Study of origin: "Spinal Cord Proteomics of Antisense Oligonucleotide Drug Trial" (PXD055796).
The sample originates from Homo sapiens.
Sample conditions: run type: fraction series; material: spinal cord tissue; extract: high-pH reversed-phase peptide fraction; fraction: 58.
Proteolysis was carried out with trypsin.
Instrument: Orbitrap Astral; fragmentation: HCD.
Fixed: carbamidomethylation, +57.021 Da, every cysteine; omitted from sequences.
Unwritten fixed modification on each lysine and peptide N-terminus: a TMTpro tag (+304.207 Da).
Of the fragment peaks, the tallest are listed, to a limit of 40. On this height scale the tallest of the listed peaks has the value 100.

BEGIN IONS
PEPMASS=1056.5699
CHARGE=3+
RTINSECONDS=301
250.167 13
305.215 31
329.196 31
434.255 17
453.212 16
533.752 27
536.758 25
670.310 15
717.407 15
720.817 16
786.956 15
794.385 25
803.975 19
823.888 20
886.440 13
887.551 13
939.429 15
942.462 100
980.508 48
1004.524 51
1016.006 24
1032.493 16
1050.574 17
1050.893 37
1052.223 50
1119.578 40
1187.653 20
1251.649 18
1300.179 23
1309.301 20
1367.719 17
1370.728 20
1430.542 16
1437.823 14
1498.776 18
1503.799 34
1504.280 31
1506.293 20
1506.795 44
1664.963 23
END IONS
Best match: ETLEVENQQEGGLKPLAQEHGPR [strong, 90%]
Modified residues: only the fixed ones
Chemical formula: C124[13C]14H225N35[15N]4O45
Bonds covered: 4 of 22
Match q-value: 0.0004
Protein: NAC-alpha domain-containing protein 1 (NACAD, O15069)
Location: 1072-1094
Taxon: Homo sapiens
Neutral mass: 3166.688 Da
Stretches of unproven order: T2-N7, Q8-K14, P15-L16, A17-R23
Peak annotations: 1004.524 [y9]; 1119.578 [b7]; 1050.893 [precursor-NH3^3+]; 305.215 [tag ion]; 794.385 [y7]; 1187.653 [b16^2+]; 1251.649 [y20-H2O^2+]; 434.255 [b1]; 1367.719 [y22^2+]